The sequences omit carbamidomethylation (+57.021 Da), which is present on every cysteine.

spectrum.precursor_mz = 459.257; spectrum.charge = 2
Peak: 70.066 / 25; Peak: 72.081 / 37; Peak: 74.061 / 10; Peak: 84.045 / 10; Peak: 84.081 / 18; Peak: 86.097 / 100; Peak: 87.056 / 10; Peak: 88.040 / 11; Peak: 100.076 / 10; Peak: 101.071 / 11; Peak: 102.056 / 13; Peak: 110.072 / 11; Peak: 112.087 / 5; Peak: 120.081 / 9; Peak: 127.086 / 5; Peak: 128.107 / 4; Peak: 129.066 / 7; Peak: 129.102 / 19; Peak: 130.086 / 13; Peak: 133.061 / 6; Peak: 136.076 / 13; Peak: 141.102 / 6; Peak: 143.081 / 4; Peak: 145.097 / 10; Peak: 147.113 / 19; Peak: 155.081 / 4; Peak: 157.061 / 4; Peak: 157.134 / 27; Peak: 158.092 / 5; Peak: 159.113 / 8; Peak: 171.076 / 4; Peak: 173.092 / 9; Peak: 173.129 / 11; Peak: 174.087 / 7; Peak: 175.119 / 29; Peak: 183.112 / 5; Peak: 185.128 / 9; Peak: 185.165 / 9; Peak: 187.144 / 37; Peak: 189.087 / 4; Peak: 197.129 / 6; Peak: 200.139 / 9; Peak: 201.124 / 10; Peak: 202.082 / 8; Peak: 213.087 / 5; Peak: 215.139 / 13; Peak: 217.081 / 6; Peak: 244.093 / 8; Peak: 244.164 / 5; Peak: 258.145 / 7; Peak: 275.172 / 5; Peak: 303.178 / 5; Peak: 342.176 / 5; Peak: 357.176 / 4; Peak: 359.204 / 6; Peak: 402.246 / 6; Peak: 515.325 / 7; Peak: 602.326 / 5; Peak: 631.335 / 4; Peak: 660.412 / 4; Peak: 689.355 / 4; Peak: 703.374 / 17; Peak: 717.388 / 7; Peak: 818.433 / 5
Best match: VTNSDIIR [0.90]
Modified residues: none
Elemental formula: C38H68N12O14
Monoisotopic mass: 916.4978 Da
Explained intensity: 35%
Bond coverage: 3 of 7
Source protein: Mitochondrial-processing peptidase subunit alpha (mppa-1, Q95XN2)
Residues: 466-473
Observed mass: 916.499 Da
Stretches of unproven order: N3-I7
Peak identities:
86.097  immonium L/I
72.081  immonium V
175.119  y1
88.040  immonium D
173.129  a2
87.056  immonium N
74.061  immonium T
201.124  b2
717.388  y6
359.204  y6++
112.087  immonium R-NH3
158.092  y1-NH3
183.112  b2-H2O
818.433  y7

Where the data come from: Species listed for the study: Caenorhabditis elegans and Homo sapiens. Worm lysates were used for GFP-Trap or UV-crosslinked biotinylated-probe mRNA pull-down. Bound proteins were digested on-bead with the iST kit (trypsin) and measured label-free on a Q Exactive HF. The protein sample was treated with trypsin for digestion. Instrument: Q Exactive HF; fragmentation: HCD.